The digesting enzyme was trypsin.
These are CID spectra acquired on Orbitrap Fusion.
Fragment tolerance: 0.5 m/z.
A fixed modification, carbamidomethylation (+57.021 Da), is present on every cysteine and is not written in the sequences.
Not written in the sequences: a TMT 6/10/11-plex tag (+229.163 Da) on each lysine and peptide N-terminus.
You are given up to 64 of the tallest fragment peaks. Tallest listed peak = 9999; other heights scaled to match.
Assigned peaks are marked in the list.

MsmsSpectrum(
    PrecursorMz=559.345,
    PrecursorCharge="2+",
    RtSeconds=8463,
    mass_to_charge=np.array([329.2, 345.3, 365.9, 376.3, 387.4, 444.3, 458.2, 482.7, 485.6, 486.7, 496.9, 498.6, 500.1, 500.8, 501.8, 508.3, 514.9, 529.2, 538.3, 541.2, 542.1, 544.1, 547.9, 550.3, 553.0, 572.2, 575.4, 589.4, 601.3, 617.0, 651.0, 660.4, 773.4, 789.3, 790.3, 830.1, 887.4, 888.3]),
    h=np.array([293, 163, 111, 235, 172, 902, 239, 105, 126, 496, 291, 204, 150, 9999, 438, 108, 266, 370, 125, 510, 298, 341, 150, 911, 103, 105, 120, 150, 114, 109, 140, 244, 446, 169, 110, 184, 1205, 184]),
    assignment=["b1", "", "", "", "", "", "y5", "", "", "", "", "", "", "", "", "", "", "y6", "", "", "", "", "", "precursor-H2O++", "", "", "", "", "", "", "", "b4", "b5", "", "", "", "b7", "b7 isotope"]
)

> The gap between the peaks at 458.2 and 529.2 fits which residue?
They sit 71.0 apart, and that matches alanine (A) (residue mass 71.0).

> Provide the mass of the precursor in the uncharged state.
Mass (neutral) 1116.675 Da, computed as (m/z − 1.00728) × 2.

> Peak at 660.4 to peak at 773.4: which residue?
gap=113.0; residue=leucine or isoleucine (L/I); residue mass=113.1

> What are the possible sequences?
- VPYAIGGIV (confidence 0.99)